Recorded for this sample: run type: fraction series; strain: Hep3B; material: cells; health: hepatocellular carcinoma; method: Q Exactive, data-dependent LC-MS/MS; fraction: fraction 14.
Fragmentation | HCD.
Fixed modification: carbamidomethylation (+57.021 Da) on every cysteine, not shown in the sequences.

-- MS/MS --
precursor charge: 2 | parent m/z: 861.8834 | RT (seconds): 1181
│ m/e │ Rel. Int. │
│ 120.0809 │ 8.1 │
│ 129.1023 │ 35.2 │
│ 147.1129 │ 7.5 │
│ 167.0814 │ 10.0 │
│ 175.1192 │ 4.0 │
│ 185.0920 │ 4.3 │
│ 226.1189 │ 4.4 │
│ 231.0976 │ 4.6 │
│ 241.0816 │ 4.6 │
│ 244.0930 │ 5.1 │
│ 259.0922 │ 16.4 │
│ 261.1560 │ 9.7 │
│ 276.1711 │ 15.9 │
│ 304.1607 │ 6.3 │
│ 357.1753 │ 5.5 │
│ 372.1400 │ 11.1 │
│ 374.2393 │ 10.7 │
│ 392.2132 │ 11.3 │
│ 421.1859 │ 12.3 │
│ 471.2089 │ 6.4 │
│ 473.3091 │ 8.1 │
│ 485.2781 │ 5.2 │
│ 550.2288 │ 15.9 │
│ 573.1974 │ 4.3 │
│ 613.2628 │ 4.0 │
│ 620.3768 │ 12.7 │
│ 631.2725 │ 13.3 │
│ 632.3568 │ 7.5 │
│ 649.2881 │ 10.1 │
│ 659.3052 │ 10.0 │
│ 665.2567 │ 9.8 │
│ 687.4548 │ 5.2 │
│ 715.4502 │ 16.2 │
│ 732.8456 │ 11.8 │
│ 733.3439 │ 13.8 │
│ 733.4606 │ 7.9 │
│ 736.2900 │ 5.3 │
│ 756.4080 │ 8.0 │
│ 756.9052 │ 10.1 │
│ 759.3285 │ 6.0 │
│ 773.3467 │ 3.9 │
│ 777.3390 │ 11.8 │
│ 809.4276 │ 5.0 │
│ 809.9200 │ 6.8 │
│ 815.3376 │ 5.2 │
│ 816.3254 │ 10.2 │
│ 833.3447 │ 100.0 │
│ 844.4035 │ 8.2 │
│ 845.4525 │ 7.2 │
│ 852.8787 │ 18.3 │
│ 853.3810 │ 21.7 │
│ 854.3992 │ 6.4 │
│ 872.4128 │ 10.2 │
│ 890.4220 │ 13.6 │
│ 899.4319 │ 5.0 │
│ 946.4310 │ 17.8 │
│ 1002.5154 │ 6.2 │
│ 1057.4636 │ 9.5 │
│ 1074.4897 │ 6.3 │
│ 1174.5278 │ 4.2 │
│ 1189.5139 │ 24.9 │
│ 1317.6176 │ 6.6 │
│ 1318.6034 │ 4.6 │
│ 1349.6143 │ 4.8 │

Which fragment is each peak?
m/z 120.0809: immonium F
m/z 129.1023: y1-H2O
m/z 147.1129: y1
m/z 231.0976: a2
m/z 241.0816: b2-H2O
m/z 244.0930: internal-DQ
m/z 259.0922: b2
m/z 261.1560: y2
m/z 276.1711: internal-FK
m/z 357.1753: internal-DQL
m/z 421.1859: y3
m/z 550.2288: y4
m/z 573.1974: internal-PADEC
m/z 631.2725: b5-H2O
m/z 649.2881: b5
m/z 659.3052: y11++
m/z 665.2567: y5
m/z 732.8456: y12++
m/z 733.3439: y12++ M+1
m/z 736.2900: y6
m/z 759.3285: b6-H2O
m/z 777.3390: b6
m/z 815.3376: y7-H2O
m/z 816.3254: y7-NH3
m/z 833.3447: y7
m/z 852.8787: precursor-H2O++
m/z 853.3810: precursor-NH3++
m/z 872.4128: b7-H2O
m/z 890.4220: b7
m/z 946.4310: y8
m/z 1057.4636: y9-NH3
m/z 1074.4897: y9
m/z 1189.5139: y10
m/z 1317.6176: y11

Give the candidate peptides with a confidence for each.
EEFKDQLPADECNK, probability 0.99

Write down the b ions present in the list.
b2, b5, b6 and b7.

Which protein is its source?
Stress-70 protein, mitochondrial (HSPA9, P38646), residues 597 to 610.